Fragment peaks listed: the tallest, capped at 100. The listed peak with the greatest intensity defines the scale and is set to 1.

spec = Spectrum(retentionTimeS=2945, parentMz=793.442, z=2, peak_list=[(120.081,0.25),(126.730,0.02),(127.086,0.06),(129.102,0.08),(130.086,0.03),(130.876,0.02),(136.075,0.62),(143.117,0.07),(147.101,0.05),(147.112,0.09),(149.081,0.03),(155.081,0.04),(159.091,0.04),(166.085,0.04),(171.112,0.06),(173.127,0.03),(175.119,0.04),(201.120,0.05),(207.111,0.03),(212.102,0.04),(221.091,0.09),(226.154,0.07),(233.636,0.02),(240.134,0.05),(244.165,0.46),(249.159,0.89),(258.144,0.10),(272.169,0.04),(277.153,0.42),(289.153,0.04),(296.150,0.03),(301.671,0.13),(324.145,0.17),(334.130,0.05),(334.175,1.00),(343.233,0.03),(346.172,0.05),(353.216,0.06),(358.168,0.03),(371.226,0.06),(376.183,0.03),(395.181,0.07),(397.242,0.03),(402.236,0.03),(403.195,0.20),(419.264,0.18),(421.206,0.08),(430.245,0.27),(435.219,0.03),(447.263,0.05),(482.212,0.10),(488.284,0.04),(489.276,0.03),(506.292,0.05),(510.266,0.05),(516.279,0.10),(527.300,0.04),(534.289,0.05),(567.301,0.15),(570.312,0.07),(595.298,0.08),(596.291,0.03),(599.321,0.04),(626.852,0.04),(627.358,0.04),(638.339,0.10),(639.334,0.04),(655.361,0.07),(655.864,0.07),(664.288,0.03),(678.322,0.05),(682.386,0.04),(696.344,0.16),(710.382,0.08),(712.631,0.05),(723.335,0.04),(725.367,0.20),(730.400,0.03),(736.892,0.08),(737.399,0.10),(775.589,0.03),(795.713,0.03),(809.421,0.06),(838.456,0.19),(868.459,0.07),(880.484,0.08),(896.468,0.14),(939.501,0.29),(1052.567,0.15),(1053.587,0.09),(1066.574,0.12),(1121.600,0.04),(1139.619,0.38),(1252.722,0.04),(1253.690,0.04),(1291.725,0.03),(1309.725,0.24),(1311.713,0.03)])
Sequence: IYGLSLTLSAHWPK (99%)
Modifications: none | Theoretical neutral mass: 1584.8664 Da | Share of listed intensity explained: 70% | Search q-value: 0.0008 | Source protein: Mucin-2 (Fcgbpl1, E9PVG8) | Location: 1715-1728 | Protein's organism: Mus musculus
Ions assigned: 334.175 is b3+; 249.159 is a2+; 136.075 is imm(Y); 244.165 is y2+; 277.153 is b2+; 1139.619 is y10+; 939.501 is y8+; 430.245 is y3+; 1309.725 is y12+; 725.367 is y6+; 838.456 is y7+; 419.264 is a4+; 324.145 is int. HW; 567.301 is y4+; 737.399 is y13++ iso1; 482.212 is int. SAHW; 258.144 is int. GLS; 516.279 is b5-H2O+; 638.339 is y5+; 221.091 is int. YG; 147.112 is y1+; 421.206 is int. YGLS; 129.102 is y1-H2O+; 736.892 is y13++; 655.864 is y12++ iso1; 143.117 is int. GL-CO; 570.312 is y10++; 655.361 is y12++; 226.154 is y2-H2O+; 395.181 is int. AHW; 371.226 is int. GLSL; 171.112 is int. GL; 534.289 is b5+; 240.134 is int. GLS-H2O; 506.292 is a5+; 447.263 is b4+; 1121.600 is y10-H2O+; 627.358 is y11++ iso1; 159.091 is imm(W); 626.852 is y11++; 1291.725 is y12-H2O+; 730.400 is b7-H2O+; 296.150 is int. HW-CO; 130.086 is y1-NH3+

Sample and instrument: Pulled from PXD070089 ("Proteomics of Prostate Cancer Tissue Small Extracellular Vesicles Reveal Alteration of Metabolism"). Sampled organism(s): Mus musculus. Recorded for this sample: material: prostate tissue small extracellular vesicles; extract: ultracentrifugation with iodixanol density cushion. The enzyme used for digestion was trypsin. Acquisition: HCD on Q Exactive HF.